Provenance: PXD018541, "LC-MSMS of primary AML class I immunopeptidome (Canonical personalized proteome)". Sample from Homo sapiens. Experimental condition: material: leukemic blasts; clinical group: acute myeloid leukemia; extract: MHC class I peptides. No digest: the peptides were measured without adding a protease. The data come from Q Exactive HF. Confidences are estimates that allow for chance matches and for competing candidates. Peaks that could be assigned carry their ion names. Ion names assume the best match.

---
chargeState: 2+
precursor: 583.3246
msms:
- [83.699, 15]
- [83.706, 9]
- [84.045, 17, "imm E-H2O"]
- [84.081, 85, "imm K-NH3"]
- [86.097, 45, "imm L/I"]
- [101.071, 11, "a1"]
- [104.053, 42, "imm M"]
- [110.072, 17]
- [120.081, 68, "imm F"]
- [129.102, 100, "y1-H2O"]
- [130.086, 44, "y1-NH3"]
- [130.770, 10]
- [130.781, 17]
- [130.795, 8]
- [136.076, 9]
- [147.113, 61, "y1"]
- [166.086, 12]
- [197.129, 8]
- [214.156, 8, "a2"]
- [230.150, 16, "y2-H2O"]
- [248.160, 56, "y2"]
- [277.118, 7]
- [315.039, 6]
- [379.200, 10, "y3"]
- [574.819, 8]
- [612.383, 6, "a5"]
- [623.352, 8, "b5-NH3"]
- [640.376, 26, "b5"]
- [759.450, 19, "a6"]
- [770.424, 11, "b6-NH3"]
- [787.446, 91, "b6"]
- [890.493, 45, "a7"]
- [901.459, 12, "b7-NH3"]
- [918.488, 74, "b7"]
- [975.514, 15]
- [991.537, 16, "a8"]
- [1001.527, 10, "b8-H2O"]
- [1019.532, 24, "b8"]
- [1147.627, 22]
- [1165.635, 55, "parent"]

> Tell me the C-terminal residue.
It is lysine (K).

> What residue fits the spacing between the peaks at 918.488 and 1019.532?
The observed gap, 101.044, agrees with the residue mass of threonine (T), 101.048.

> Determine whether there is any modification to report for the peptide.
No.

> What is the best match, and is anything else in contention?
QIRELFMTK, probability 0.99

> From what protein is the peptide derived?
Lysosomal-trafficking regulator (LYST, Q99698), residues 1721 to 1729.

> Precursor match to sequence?
The expected m/z is 583.3235, making the error +1.8 ppm.

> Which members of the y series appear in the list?
y1, y2 and y3.